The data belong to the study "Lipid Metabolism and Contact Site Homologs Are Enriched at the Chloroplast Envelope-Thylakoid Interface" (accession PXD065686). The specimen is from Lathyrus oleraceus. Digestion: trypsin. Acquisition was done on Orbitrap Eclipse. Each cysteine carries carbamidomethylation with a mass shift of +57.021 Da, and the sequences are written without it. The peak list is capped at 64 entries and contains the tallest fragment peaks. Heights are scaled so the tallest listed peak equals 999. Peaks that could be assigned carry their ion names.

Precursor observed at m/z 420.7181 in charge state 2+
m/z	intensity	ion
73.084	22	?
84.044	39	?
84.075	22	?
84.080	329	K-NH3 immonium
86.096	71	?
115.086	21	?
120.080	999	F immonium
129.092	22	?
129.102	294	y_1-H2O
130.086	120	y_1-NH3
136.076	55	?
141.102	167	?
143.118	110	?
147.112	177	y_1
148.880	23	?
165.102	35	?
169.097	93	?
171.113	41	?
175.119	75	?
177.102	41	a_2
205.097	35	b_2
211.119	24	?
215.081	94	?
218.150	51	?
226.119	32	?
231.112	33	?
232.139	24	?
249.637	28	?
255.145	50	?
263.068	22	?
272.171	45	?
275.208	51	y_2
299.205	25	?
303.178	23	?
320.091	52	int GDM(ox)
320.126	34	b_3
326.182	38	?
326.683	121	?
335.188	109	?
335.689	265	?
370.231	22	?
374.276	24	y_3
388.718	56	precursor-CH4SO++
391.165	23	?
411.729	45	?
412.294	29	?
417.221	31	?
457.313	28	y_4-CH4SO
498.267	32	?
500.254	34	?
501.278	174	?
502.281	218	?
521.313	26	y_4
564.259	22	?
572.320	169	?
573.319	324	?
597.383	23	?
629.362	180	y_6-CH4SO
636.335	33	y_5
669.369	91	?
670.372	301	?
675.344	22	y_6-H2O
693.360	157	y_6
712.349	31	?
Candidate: FGDM(ox)VKK [very strong]
PTMs: oxidation on M4
Elemental formula: C37H61N9O11S
Calculated mass: 839.4211 Da
Precursor mass error: +0.6 ppm
Cleavages seen: 6 of 6
Measured neutral mass: 839.422 Da